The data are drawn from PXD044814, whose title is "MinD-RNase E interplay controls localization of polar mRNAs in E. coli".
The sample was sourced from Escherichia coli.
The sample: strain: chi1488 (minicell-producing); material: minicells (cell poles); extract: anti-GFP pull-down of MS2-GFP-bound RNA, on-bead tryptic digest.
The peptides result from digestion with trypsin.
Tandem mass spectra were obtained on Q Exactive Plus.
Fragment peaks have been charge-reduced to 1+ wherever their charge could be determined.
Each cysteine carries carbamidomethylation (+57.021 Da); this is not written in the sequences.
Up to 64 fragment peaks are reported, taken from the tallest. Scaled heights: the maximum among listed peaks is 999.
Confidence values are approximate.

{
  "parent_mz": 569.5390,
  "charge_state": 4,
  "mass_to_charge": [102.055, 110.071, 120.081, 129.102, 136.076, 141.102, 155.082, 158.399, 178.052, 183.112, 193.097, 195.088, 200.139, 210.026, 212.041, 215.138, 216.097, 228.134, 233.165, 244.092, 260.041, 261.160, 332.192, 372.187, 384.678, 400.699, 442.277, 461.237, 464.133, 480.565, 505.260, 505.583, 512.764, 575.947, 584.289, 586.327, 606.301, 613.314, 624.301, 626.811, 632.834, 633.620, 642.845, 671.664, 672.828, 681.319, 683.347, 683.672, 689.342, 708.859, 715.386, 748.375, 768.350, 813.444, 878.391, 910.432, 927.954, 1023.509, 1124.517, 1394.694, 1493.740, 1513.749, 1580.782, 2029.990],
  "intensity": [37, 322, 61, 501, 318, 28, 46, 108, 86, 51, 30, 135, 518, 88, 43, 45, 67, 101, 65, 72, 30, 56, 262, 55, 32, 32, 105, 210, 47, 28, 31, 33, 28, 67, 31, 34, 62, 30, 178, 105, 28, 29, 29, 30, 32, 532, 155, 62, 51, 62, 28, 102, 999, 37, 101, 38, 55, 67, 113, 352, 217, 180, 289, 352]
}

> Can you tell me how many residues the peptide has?
Residues: 23.

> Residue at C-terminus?
Lysine, i.e. K.

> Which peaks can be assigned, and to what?
102.055 -> immonium E, 110.071 -> immonium H, 129.102 -> y1-H2O, 136.076 -> immonium Y, 195.088 -> int(GH), 200.139 -> a2, 216.097 -> int(ASG), 228.134 -> b2, 244.092 -> int(DQ), 332.192 -> y4, 372.187 -> int(KDQ), 384.678 -> y8++, 461.237 -> y5, 606.301 -> b6-H2O, 624.301 -> b6, 626.811 -> y12++, 681.319 -> y7, 683.347 -> y13++, 689.342 -> b14-NH3++, 768.350 -> y8, 910.432 -> b10, 1023.509 -> b11, 1124.517 -> y11, 1394.694 -> b14, 1493.740 -> y15, 1580.782 -> y16, 2029.990 -> y21-H2O

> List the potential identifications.
NLGHTTASGAIKDQISGYEGGAK
Match probability: 0.99

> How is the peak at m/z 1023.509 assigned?
What appears at m/z 1023.509 is b11, namely the first 11 residues (NLGHTTASGAI), charge 1+.

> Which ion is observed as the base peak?
The m/z 768.350 peak is y8, meaning the last 8 residues (SGYEGGAK), charge 1+.

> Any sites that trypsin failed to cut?
1, namely after K12.

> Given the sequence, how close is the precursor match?
Calculation gives m/z 569.5383, hence an error of +1.3 ppm.